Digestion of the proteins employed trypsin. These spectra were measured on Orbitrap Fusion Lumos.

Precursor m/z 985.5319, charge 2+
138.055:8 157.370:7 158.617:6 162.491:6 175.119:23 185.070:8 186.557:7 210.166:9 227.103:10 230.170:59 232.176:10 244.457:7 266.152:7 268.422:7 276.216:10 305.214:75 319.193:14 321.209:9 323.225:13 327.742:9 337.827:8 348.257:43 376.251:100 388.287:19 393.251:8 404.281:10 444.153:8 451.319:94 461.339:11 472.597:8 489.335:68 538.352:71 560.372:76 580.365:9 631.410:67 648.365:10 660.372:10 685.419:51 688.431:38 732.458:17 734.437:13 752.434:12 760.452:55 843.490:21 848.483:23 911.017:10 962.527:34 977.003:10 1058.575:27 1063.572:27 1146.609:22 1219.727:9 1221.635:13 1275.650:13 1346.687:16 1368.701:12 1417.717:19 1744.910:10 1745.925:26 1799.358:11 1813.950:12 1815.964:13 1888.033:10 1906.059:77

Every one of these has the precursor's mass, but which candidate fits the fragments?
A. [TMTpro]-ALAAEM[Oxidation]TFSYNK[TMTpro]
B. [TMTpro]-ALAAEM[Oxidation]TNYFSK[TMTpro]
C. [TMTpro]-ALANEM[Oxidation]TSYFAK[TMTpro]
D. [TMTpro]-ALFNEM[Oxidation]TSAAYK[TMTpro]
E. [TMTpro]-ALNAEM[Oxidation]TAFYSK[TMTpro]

Result: B, [TMTpro]-ALAAEM[Oxidation]TNYFSK[TMTpro]. For the b and y ions, the match counts are 8 for A, 11 for B, 4 for C, 5 for D and 5 for E.

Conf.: confident
Matched peaks: 305.214 is intact tag, 348.257 is a1, 376.251 is b1, 451.319 is y1, 461.339 is a2, 489.335 is b2, 538.352 is y2, 560.372 is b3, 631.410 is b4, 685.419 is y3, 732.458 is a5, 760.452 is b5, 843.490 is b6-CH4SO, 848.483 is y4, 962.527 is y5, 1058.575 is b8-CH4SO, 1063.572 is y6, 1146.609 is y7-CH4SO, 1221.635 is b9-CH4SO, 1275.650 is y8-CH4SO, 1346.687 is y9-CH4SO